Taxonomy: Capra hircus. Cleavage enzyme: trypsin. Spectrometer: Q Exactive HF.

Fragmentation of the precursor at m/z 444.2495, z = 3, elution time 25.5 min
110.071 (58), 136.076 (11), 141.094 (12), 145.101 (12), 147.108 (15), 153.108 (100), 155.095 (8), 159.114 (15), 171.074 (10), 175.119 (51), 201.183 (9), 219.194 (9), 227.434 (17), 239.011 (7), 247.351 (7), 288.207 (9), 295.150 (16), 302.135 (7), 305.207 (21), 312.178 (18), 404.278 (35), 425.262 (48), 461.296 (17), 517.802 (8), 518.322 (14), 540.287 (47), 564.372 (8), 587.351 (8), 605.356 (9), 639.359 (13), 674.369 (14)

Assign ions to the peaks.
175.119 (y1 +R), 312.178 (y2 +H), 425.262 (y3 +L), 540.287 (y4 +D), 639.359 (y5 +V), 404.278 (b1 +[iTRAQ8plex]-V), 461.296 (b2 +G), 518.322 (b3 +G), 605.356 (b4 +S), 295.150 (y2-NH3), 587.351 (b4-H2O), 674.369 (b5-H2O), 302.135 (int SVD), 110.071 (immonium H)

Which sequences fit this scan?
[iTRAQ8plex]-VGGSSVDLHR [near certain, 99%]